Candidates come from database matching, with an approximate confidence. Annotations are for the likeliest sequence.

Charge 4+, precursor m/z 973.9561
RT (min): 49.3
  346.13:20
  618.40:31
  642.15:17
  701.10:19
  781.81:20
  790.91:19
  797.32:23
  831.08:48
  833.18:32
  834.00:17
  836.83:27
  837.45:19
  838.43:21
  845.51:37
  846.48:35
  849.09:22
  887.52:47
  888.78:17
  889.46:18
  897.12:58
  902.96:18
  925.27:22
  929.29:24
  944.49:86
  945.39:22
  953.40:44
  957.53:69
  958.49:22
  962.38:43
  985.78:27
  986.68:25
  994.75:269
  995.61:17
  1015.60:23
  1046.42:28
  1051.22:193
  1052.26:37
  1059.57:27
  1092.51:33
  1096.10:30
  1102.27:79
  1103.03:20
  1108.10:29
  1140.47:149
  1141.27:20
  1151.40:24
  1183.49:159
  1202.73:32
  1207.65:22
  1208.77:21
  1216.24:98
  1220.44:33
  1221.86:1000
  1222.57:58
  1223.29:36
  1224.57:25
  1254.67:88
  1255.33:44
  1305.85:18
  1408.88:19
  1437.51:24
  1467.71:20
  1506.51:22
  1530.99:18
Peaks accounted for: 346.13 b3+, 618.40 y5+, 833.18 b7+, 834.00 b7+ isotope, 845.51 y14++, 944.49 y8-NH3+ or b16-H2O++, 953.40 b16++, 962.38 b8+, 994.75 y17++, 1051.22 y18++, 1092.51 y9+, 1140.47 y29+++, 1183.49 y30+++, 1220.44 b10+, 1221.86 y31+++, 1254.67 y32+++
Candidate peptides: {"MVDEDQDEEEEKDSILGQLQNLQNMDLDTIKEK": "99%"}
Mods: none; Chemical formula: C160H262N42O66S2; Calculated monoisotopic mass: 3891.7878 Da; Mass error: +1.9 ppm; Explained intensity: 61%; Cleavages seen: 12 of 32; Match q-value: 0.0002; Taxon: Rattus norvegicus; Stretches of unproven order: D5-D7, E11-I15, G17-L19, Q20-N24, M25-D28, T29-K33

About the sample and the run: Sample origin: Rattus norvegicus. Sample conditions: strain: Brown Norway; material: retina. Protein cleavage by trypsin. Tandem mass spectra were obtained on LTQ Orbitrap Velos. The fragment scans are low resolution (about ±0.5 m/z).